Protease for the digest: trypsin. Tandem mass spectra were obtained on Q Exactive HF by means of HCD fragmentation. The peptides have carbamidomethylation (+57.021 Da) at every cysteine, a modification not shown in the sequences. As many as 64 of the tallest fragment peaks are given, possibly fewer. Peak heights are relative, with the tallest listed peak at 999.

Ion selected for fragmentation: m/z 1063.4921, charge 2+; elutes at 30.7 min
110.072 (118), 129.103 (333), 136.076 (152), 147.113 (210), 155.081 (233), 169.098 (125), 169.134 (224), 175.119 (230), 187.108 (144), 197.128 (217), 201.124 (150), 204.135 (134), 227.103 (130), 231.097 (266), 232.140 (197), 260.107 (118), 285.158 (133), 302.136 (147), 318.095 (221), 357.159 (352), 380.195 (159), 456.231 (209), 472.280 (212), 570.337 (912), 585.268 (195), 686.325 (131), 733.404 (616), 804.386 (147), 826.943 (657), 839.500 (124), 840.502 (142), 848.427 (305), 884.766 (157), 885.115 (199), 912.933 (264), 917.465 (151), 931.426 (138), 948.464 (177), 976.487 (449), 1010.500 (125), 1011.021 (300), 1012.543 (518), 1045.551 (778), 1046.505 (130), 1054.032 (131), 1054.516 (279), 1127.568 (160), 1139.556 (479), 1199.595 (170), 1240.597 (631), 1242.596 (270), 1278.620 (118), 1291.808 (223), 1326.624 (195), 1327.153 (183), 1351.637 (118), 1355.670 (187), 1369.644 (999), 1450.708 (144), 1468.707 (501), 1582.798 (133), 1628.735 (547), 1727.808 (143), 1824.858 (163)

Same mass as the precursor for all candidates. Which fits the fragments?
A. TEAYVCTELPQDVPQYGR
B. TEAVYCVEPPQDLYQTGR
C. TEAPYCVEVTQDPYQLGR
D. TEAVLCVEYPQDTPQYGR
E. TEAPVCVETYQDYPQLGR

Select E (TEAPVCVETYQDYPQLGR). Matching b and y ions: 7 for A, 7 for B, 11 for C, 7 for D and 17 for E.

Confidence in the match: 99%
Assignments:
175.119: y1
232.140: y2
570.337: y5
733.404: y6
848.427: y7
976.487: y8
1139.556: y9
1240.597: y10
1369.644: y11
1468.707: y12
1628.735: y13
1727.808: y14
1824.858: y15
912.933: y15++
948.464: y16++
231.097: b2
302.136: b3
1351.637: y11-H2O
1450.708: y12-H2O
169.098: int AP
169.134: int PV-CO
197.128: int PV
260.107: int VC
357.159: int PVC
456.231: int PVCV
585.268: int PVCVE
136.076: immonium Y